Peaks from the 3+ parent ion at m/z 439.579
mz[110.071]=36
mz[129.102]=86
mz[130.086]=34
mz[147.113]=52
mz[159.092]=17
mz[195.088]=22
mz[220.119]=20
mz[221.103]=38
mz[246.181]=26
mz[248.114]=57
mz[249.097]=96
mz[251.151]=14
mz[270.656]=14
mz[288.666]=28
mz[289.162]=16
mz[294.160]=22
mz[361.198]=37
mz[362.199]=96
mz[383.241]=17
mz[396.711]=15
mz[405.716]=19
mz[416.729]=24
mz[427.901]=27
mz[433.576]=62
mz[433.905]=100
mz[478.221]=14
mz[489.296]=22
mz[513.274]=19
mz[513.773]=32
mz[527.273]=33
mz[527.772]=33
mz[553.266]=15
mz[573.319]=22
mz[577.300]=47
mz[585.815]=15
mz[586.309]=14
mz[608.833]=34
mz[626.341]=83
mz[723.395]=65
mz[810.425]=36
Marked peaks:
m/z 110.07: imm H
m/z 129.10: y_1-H2O+
m/z 130.09: y_1-NH3+
m/z 147.11: y_1+
m/z 159.09: imm W
m/z 195.09: int(GH)
m/z 246.18: y_2+
m/z 248.11: b_2-H2O+
m/z 249.10: b_2-NH3+
m/z 251.15: int(HL)
m/z 288.67: b_5-H2O++
m/z 289.16: b_5-NH3++
m/z 361.20: b_3-H2O+
m/z 362.20: y_6++
m/z 383.24: y_3+
m/z 396.71: y_7-H2O++
m/z 405.72: y_7++
m/z 433.58: parent-H2O+++
m/z 433.91: parent-NH3+++
m/z 478.22: int(PWGH)
m/z 489.30: b_4-H2O+
m/z 527.27: b_9-H2O++
m/z 527.77: b_9-H2O++ isotope
m/z 577.30: b_5-NH3+
m/z 585.82: b_10++
m/z 626.34: y_5+
m/z 723.40: y_6+
m/z 810.43: y_7+
Putative peptide: QHLKSPWGHVK
Estimated confidence: high
Chemical formula: C61H93N19O14 | Calculated mass: 1315.7149 Da | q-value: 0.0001 | Species: Akkermansia muciniphila | Measured neutral mass: 1315.715 Da | Stretches of unproven order: Q1-K4, W7-G8

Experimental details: The material is from Akkermansia muciniphila ATCC BAA-835. Conditions of this sample: strain: MucT (ATCC BAA-835); material: cells; medium: basal medium; treatment: vehicle control; time: 12 h. Digestion enzyme: trypsin. Note that the data were acquired on Orbitrap Exploris 480 with HCD fragmentation.